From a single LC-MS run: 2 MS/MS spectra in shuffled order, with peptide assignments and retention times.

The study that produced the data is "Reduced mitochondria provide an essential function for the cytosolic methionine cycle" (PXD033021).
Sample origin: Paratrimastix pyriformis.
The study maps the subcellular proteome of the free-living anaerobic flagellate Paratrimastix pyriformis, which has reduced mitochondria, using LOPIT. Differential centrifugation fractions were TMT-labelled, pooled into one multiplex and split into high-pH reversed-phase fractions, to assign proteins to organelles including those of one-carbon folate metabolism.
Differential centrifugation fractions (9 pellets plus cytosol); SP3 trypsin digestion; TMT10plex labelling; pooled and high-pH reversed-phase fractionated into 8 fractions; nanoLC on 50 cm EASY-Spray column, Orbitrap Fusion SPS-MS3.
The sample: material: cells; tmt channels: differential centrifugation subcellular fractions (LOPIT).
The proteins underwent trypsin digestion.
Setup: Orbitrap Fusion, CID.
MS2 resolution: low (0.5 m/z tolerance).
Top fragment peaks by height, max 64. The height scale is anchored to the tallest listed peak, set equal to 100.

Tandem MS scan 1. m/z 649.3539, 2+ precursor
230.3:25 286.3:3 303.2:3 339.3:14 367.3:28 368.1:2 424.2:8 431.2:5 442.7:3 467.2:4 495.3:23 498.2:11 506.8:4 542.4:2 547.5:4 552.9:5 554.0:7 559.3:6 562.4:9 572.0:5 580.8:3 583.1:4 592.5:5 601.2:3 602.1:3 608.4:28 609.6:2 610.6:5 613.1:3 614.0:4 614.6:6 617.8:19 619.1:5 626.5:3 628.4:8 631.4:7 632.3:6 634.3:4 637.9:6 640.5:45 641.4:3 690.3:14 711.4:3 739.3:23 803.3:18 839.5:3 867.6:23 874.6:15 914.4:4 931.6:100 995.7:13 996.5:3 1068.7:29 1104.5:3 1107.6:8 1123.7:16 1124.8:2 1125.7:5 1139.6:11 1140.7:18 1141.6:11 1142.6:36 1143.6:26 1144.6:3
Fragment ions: [(286.3, "y(2)-NH3"), (303.2, "y(2)"), (339.3, "a(1)"), (367.3, "b(1)"), (368.1, "b(1)+i"), (424.2, "b(2)"), (431.2, "y(3)"), (495.3, "b(3)"), (542.4, "y(4)-NH3"), (559.3, "y(4)"), (562.4, "b(8)^2"), (608.4, "b(4)"), (609.6, "b(4)+i"), (640.5, "prec-H2O^2"), (690.3, "y(5)"), (711.4, "a(5)"), (739.3, "b(5)"), (803.3, "y(6)"), (867.6, "b(6)"), (874.6, "y(7)"), (931.6, "y(8)"), (995.7, "b(7)"), (1123.7, "b(8)"), (1124.8, "b(8)+i")]
Putative peptide: [TMT6plex]-HGALMQQQR
Reliability: high, 99%
Retention time: 32.7 min

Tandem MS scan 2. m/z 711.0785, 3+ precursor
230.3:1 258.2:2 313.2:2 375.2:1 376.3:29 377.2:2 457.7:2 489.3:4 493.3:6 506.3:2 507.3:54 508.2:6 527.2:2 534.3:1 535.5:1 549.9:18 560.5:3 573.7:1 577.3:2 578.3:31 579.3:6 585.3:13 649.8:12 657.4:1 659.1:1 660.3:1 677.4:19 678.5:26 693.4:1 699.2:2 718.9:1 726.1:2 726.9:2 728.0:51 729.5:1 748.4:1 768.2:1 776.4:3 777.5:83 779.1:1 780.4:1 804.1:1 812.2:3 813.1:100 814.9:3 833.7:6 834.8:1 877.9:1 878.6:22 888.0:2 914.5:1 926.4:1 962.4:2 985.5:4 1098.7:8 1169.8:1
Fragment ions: [(376.3, "y(1)"), (377.2, "y(1)+i"), (489.3, "y(2)-H2O"), (493.3, "b(9)^2"), (507.3, "y(2)"), (508.2, "y(2)+i"), (549.9, "b(10)^2"), (560.5, "y(3)-H2O"), (578.3, "y(3)"), (579.3, "y(3)+i"), (585.3, "b(11)^2"), (649.8, "b(12)^2"), (677.4, "y(4)"), (678.5, "b(13)^2"), (728.0, "b(14)^2"), (776.4, "y(5)"), (777.5, "b(15)^2"), (813.1, "b(16)^2"), (833.7, "y(6)"), (834.8, "y(6)+i"), (878.6, "b(17)^2"), (962.4, "y(7)"), (985.5, "b(9)"), (1098.7, "b(10)")]
Putative peptide: [TMT6plex]-TIGGVAGEAIAEGVVAMK[TMT6plex]
Reliability: high, 99%
Retention time: 137.2 min